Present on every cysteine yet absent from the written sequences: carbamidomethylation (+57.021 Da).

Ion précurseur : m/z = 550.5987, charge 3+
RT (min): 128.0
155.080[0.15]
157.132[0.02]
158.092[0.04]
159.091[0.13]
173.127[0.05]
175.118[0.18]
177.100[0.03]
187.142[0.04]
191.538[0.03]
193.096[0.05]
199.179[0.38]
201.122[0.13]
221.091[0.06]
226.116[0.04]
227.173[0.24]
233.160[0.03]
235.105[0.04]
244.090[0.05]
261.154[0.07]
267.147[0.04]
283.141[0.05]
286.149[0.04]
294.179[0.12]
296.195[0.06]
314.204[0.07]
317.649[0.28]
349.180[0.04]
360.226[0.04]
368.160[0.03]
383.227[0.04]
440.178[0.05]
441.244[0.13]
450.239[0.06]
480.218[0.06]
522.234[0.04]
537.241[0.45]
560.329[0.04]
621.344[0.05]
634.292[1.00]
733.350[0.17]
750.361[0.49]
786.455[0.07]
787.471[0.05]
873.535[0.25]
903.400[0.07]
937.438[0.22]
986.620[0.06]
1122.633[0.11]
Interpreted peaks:
- 175.118: y1
- 349.180: y3
- 480.218: y4
- 537.241: y5
- 634.292: y6
- 317.649: y6^2+
- 522.234: b4
- 903.400: b7
- 158.092: y1-NH3
Possible identities:
1. MDKFFSFIPGMSSR (confidence 99%)
PTMs: none
Chemical formula: C75H112N18O20S2
Mass error: +0.1 ppm
Matched intensity: 36%
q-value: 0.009
Order taken from the database: M1-F4, F5-F7

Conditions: Proteolysis was carried out with trypsin. Acquired on Q Exactive.